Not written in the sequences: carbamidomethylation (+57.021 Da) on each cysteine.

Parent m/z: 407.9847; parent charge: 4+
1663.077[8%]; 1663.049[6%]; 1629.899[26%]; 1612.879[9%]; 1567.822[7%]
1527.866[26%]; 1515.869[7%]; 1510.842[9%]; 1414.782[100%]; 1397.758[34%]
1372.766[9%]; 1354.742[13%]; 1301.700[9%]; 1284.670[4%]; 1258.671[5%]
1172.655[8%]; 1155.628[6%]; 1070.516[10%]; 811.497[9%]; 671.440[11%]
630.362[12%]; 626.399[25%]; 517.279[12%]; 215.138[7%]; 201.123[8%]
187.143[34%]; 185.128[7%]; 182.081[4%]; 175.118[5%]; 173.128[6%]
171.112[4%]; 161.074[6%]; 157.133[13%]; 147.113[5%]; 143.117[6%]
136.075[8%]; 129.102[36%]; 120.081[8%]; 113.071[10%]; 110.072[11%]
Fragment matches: y1 +R = 175.118; y5 = 671.440; y9 = 1172.655; y10 +E = 1301.700; y11 +L = 1414.782; y12 +L = 1527.866; b2 +TL = 215.138; y9-NH3 = 1155.628; y10-NH3 = 1284.670; y11-NH3 = 1397.758; y12-NH3 = 1510.842; a2 = 187.143
Interpretation: TLLESEREARRLR
Reliability: near certain
Other candidates: none
PTMs: none
Molecular formula: C67H121N25O22
Error: -1.3 ppm
Share of listed intensity explained: 47%
Cleavages seen: 6 of 12
Protein match: Small ribosomal subunit protein eS28 (Rps28, P62858)
Protein's organism: Mus musculus
Order not fixed by the main ion series: S5-E8, A9-L12

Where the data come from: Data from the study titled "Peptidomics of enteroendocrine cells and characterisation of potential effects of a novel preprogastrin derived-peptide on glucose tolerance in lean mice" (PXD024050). The biological material was derived from Mus musculus. These peptides were analyzed without prior protease digestion. Instrument of acquisition: Q Exactive.